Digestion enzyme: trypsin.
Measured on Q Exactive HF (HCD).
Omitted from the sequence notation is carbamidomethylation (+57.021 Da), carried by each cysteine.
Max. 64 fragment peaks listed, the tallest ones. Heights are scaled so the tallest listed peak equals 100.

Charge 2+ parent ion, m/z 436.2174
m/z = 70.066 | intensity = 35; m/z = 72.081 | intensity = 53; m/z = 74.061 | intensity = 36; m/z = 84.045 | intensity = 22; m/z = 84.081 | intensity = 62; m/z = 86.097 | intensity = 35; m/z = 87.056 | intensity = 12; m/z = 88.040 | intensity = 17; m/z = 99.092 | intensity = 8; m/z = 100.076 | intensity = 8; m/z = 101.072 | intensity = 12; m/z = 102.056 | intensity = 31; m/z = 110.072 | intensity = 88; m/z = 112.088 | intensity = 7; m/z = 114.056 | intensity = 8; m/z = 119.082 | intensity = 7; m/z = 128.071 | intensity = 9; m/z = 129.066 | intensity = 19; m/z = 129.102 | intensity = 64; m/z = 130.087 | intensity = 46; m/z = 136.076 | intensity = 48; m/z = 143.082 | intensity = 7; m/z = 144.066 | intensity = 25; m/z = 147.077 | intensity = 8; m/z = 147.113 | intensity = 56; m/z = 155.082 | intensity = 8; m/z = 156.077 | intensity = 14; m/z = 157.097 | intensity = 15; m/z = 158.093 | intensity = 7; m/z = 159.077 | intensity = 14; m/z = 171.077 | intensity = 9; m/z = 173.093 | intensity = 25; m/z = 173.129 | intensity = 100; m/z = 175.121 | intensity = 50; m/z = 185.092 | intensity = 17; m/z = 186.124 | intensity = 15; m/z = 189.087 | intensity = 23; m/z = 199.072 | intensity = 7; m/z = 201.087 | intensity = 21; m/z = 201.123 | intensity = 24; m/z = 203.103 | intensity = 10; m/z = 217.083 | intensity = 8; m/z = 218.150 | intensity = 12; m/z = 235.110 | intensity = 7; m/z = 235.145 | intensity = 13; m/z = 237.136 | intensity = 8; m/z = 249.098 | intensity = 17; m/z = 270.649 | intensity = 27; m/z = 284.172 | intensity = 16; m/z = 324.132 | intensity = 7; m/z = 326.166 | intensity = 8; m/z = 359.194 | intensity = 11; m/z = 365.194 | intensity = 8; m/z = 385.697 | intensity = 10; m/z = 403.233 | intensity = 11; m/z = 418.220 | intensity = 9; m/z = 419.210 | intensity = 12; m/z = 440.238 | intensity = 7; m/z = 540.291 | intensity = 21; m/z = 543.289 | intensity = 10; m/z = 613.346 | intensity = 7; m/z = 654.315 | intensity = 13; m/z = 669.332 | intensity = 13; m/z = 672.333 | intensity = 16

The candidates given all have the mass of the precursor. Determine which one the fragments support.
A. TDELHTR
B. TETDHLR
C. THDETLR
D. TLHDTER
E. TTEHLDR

Pick E, TTEHLDR.

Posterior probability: 0.98
Matched peaks: 74.061 -> a(1) | 84.045 -> Imm-E-H2O | 86.097 -> Imm-L/I | 88.040 -> Imm-D | 102.056 -> Imm-E | 110.072 -> Imm-H | 112.088 -> Imm-R-NH3 | 158.093 -> y(1)-NH3 | 175.121 -> y(1) | 185.092 -> b(2)-H2O | 203.103 -> b(2) | 235.110 -> b(4) 2+ | 270.649 -> y(4) 2+ | 326.166 -> y(5)-H2O 2+ | 385.697 -> y(6) 2+ | 403.233 -> y(3) | 540.291 -> y(4) | 669.332 -> y(5)